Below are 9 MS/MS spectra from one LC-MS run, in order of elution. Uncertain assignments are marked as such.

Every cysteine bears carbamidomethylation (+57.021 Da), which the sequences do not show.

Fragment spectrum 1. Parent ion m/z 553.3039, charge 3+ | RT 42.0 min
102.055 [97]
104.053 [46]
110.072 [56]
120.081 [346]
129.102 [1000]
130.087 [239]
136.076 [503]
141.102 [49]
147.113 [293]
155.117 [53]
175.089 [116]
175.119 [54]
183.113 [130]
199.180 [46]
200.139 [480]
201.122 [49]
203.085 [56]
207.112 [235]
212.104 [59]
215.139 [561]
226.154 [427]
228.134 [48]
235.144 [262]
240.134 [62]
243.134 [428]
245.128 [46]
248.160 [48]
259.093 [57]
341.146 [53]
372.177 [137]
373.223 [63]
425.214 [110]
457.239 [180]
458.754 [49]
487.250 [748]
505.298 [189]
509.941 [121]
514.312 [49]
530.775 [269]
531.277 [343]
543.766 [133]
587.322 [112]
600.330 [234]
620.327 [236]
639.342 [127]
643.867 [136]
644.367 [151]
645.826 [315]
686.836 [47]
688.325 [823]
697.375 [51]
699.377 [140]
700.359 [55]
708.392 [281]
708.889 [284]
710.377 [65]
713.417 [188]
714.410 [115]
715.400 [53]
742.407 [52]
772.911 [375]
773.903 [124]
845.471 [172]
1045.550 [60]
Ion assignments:
  147.11 y(1)
  248.16 y(2)
  505.30 y(5)
  620.33 y(6)
  845.47 y(8)
  458.75 y(9)^2
  1045.55 y(10)
  587.32 y(11)^2
  643.87 y(12)^2
  708.39 y(13)^2
  772.91 y(14)^2
  243.13 b(2)
  372.18 b(3)
  129.10 y(1)-H2O
  130.09 y(1)-NH3
  699.38 y(13)-H2O^2
  215.14 a(2)
  102.06 imm. E
  644.37 y(12)^2 isotope
  708.89 y(13)^2 isotope
Best hit: IEELKEAPKN[+0.9840]GISTK
Assignment confidence: 99%
Competing matches: none

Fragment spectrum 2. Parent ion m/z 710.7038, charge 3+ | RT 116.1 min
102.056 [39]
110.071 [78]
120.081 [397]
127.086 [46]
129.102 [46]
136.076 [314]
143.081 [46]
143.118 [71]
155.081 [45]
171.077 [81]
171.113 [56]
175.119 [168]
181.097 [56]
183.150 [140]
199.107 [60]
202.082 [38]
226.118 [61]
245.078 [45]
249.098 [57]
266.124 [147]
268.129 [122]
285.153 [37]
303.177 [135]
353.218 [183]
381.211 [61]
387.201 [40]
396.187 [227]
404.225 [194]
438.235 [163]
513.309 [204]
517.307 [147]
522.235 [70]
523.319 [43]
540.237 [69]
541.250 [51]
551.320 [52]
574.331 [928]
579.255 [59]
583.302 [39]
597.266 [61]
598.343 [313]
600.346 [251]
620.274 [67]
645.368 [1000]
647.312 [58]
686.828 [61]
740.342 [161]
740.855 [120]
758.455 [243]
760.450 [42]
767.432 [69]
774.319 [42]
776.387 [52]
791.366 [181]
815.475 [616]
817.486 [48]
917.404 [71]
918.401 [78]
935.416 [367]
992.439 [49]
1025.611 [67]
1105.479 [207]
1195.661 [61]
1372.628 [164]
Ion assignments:
  175.12 y(1)
  303.18 y(3)
  404.23 y(4)
  517.31 y(5)
  574.33 y(6)
  645.37 y(7)
  758.46 y(8)
  815.48 y(9)
  1025.61 y(11)
  513.31 y(11)^2
  1195.66 y(13)
  598.34 y(13)^2
  767.43 y(17)^2
  540.24 b(6)
  597.27 b(7)
  935.42 b(11)
  1105.48 b(13)
  1372.63 b(16)
  387.20 y(4)-NH3
  522.24 b(6)-H2O
  579.26 b(7)-H2O
  917.40 b(11)-H2O
  918.40 b(11)-NH3
  127.09 internal GP-CO
  143.08 internal P[+15.9949]G-CO
  143.12 internal LG-CO
  155.08 internal GP
  171.08 internal P[+15.9949]G
  171.11 internal LG
  226.12 internal PQ
  268.13 internal P[+15.9949]GP
  381.21 internal P[+15.9949]GPL
  396.19 internal P[+15.9949]GPQ
  438.24 internal P[+15.9949]GPLG
  551.32 internal P[+15.9949]GPLGI
Best hit: GSP[+15.9949]GPQGPP[+15.9949]GAP[+15.9949]GPLGIAGITGAR
Assignment confidence: 65%
Competing matches: another sequence or form, probability 35%

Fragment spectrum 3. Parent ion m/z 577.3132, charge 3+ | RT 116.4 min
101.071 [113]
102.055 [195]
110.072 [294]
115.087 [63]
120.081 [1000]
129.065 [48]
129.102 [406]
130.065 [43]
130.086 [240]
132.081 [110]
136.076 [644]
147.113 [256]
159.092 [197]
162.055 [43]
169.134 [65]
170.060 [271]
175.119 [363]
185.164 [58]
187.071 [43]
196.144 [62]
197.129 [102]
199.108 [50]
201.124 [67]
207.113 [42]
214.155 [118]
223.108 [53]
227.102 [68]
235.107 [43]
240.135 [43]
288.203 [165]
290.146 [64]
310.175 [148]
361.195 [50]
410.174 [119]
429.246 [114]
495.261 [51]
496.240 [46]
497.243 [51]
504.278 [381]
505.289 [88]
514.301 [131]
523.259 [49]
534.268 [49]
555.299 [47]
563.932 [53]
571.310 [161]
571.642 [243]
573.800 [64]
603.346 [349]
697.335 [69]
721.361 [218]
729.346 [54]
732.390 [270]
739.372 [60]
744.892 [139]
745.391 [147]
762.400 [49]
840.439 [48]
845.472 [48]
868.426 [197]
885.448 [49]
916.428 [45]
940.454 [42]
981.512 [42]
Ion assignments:
  175.12 y(1)
  290.15 y(2)
  504.28 y(4)
  603.35 y(5)
  732.39 y(6)
  845.47 y(7)
  744.89 y(12)^2
  721.36 b(6)-NH3
  868.43 b(7)-NH3
  981.51 b(8)-NH3
  101.07 a(1)
  214.16 a(2)
  571.31 prec-H2O^3
  571.64 prec-NH3^3
  199.11 internal PE-CO
  201.12 internal VT
  227.10 internal PE
  102.06 imm. E
  120.08 imm. F
  745.39 y(12)^2 isotope
Best hit: QLNRPEFLEVTLDR
Assignment confidence: 99%
Competing matches: none

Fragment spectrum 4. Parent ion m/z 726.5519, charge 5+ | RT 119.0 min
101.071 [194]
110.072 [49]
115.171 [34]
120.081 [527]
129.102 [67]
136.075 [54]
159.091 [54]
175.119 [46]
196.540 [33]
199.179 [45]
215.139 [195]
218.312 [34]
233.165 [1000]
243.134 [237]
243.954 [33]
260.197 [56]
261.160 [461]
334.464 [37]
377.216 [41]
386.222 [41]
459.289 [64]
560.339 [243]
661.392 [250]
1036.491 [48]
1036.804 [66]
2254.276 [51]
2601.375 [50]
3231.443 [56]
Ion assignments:
  260.20 y(2)
  459.29 y(4)
  560.34 y(5)
  661.39 y(6)
  261.16 b(2)
  129.10 y(1)-H2O
  386.22 y(7)-H2O^2
  233.17 a(2)
  215.14 internal IE-CO
  243.13 internal IE
  101.07 imm. Q
  110.07 imm. H
  120.08 imm. F
  136.08 imm. Y
  159.09 imm. W
Best hit: FIIEYEDTMHEPGLWHHQTEVSGTQTTAQLK via the M+2 peak
Assignment confidence: 60%
Competing matches: another sequence or form, probability 40%

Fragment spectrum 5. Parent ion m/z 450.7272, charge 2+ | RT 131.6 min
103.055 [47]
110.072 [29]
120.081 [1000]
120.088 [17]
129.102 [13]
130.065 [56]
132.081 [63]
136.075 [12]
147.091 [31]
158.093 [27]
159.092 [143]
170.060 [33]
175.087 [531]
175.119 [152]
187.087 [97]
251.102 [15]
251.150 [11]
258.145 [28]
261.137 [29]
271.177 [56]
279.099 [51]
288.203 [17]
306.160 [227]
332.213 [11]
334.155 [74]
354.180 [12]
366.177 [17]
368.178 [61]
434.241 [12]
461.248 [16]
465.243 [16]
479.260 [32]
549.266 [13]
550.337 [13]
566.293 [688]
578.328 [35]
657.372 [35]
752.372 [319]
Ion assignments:
  479.26 y(4)
  566.29 y(5)
  752.37 y(6)
  334.16 b(2)
  129.10 y(1)-H2O
  461.25 y(4)-H2O
  549.27 y(5)-NH3
  368.18 y(6)-NH3^2
  306.16 a(2)
  120.08 imm. F
  159.09 imm. W
Best hit: FWSNFAK via the M+1 peak
Assignment confidence: 90%
Competing matches: none

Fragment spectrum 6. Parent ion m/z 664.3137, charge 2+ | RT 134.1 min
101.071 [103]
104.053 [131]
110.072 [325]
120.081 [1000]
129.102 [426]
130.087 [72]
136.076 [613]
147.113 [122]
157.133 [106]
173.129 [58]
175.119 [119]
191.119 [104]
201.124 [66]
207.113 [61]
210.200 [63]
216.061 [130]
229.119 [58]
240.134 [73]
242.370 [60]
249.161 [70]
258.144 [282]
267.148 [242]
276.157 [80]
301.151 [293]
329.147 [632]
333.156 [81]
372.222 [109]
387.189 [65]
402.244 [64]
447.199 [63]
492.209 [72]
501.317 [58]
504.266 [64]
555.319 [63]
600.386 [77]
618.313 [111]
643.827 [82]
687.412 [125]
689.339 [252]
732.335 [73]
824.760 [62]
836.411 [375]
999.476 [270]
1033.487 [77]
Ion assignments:
  147.11 y(1)
  276.16 y(2)
  504.27 y(4)
  618.31 y(5)
  689.34 y(6)
  836.41 y(7)
  999.48 y(8)
  216.06 b(2)
  329.15 b(3)
  492.21 b(4)
  129.10 y(1)-H2O
  130.09 y(1)-NH3
  258.14 y(2)-H2O
  387.19 y(3)-H2O
  301.15 a(3)
  201.12 internal DL-CO
  229.12 internal DL
  333.16 internal FAN
  120.08 imm. F
  136.08 imm. Y
Best hit: [+43.0058]-GDLYFANVEEK
Assignment confidence: 85%
Competing matches: another sequence or form, probability 15%

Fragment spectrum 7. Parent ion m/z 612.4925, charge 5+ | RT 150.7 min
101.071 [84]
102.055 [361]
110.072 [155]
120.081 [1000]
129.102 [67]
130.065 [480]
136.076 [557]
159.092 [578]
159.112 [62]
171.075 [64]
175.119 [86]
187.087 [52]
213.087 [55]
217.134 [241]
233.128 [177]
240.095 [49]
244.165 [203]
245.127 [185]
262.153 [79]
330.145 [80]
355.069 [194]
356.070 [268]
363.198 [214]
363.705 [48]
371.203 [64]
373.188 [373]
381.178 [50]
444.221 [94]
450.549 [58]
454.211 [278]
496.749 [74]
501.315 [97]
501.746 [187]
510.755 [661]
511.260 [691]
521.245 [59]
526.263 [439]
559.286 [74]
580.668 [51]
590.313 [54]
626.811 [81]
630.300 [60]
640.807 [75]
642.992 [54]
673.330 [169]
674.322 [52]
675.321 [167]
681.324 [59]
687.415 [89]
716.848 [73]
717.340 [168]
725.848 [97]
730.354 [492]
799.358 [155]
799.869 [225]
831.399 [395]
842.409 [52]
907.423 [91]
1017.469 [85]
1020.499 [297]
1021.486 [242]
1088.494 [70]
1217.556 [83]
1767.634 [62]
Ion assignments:
  175.12 y(1)
  262.15 y(2)
  363.20 y(3)
  526.26 y(4)
  673.33 y(5)
  730.35 y(6)
  831.40 y(7)
  1017.47 y(8)
  371.20 b(3)
  907.42 b(7)
  454.21 b(7)^2
  1020.50 b(8)
  510.76 b(8)^2
  559.29 b(9)^2
  373.19 b(9)^3
  640.81 b(10)^2
  245.13 y(2)-NH3
  120.08 b(2)-NH3^2
  501.75 b(8)-H2O^2
  675.32 b(11)-H2O^2
  725.85 b(12)-H2O^2
  444.22 internal PFQA
  630.30 internal PFQAW
  101.07 imm. Q
  102.06 imm. E
  110.07 imm. H
  136.08 imm. Y
  159.09 imm. W
  511.26 b(8)^2 isotope
Best hit: VRDHHDFLPYSTEPFQAWTGFYTSR via the M+1 peak
Assignment confidence: 80%
Competing matches: VRDHHDFLPYSTEPFQ[+0.9840]AWTGFYTSR, probability 15%
Deamidation and a 13C precursor both add about 1 Da.

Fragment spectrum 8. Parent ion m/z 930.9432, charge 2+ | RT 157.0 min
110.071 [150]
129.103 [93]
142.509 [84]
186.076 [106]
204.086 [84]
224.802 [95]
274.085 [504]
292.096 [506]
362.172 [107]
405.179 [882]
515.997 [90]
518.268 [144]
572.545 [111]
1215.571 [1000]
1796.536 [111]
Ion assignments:
  1215.57 y(11)
  292.10 b(2)
  405.18 b(3)
  518.27 b(4)
  274.09 b(2)-H2O
Best hit: [+43.0058]-TM[+15.9949]LLQPGESLGSYSYR
Assignment confidence: 40%
Competing matches: another sequence or form, probability 60%

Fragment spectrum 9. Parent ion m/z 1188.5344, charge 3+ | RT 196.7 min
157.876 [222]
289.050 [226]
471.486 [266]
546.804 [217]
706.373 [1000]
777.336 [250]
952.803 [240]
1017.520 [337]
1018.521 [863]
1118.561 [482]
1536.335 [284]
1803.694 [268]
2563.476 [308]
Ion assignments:
  706.37 y(6)
  1017.52 y(9)
  1118.56 y(10)
Best hit: VEAMDADCSPQFSQ[+0.9840]ICSYEIITPDVPFTVDK
Assignment confidence: 25%
Competing matches: VEAMDADCSPQ[+0.9840]FSQICSYEIITPDVPFTVDK, probability 25%; VEAMDADCSPQFSQICSYEIITPDVPFTVDK via the M+1 peak, probability 10%; another sequence or form, probability 40%
Deamidation and a 13C precursor both add about 1 Da.

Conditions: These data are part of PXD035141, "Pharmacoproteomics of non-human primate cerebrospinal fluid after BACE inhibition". Material from Macaca mulatta was analysed. The proteins underwent trypsin digestion. These are HCD spectra acquired on Q Exactive.